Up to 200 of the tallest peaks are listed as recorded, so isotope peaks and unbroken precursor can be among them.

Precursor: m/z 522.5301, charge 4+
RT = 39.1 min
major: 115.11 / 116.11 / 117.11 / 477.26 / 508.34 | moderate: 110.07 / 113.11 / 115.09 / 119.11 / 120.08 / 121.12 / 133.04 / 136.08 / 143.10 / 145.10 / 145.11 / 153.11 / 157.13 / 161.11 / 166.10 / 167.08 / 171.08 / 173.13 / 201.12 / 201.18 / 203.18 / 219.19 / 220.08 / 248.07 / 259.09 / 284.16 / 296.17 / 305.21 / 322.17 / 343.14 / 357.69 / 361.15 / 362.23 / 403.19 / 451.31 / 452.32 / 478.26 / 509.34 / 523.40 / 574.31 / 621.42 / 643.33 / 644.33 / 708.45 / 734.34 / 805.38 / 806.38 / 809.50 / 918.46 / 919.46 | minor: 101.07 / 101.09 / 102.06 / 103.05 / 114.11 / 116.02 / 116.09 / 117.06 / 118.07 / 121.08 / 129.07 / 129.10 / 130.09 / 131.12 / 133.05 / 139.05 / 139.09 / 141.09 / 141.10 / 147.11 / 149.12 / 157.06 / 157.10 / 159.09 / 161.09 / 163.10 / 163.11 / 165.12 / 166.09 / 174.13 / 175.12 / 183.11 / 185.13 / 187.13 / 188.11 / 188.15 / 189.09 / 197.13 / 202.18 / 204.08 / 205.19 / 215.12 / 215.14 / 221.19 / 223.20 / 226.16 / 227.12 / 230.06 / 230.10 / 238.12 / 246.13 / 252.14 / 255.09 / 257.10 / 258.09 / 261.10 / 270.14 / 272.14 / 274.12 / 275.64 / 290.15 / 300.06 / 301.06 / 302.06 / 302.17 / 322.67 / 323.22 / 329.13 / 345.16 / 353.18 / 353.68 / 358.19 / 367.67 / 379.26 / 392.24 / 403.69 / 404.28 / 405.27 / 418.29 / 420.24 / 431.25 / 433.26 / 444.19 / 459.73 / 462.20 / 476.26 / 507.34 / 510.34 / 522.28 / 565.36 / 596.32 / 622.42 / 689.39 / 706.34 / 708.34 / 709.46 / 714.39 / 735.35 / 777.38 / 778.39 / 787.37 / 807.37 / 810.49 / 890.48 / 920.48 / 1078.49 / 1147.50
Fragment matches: 451.31 y1, 226.16 y1++, 508.34 y2, 621.42 y3, 708.45 y4, 809.50 y5, 362.23 b1, 477.26 b2, 574.31 b3, 734.34 b4, 805.38 b5, 918.46 b6, 1078.49 b7, 787.37 b5-H2O, 1147.50 b8-H2O, 706.34 a4, 777.38 a5, 284.16 int SLT-H2O, 302.17 int SLT, 329.13 int PC(cam)A, 133.04 immonium C(cam), 305.21 intact tag, 113.11 reporter ion, 114.11 reporter ion, 115.11 reporter ion, 116.11 reporter ion, 117.11 reporter ion, 119.11 reporter ion, 121.12 reporter ion, 452.32 y1 M+1, 478.26 b2 M+1, 509.34 y2 M+1, 510.34 y2 M+2, 622.42 y3 M+1, 709.46 y4 M+1, 735.35 b4 M+1, 806.38 b5 M+1, 810.49 y5 M+1, 919.46 b6 M+1
Ranking:
* (itraq8)-GDPC(cam)ALC(cam)SLTSIGK(itraq8) [99%]
Mods: an iTRAQ 8-plex tag on the N-terminus, carbamidomethylation on C4, carbamidomethylation on C7 and an iTRAQ 8-plex tag on K14
Elemental formula: C74[13C]14H151N23[15N]2O28S2
Explained intensity: 55%
Bond coverage: 12 of 13
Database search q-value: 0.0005
Protein: Macrophage migration inhibitory factor (MIF, A0A2I6QR47)
Protein's organism: Ctenopharyngodon idella
Neutral mass: 2086.091 Da

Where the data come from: Protein cleavage by trypsin. The spectra were recorded on Q Exactive.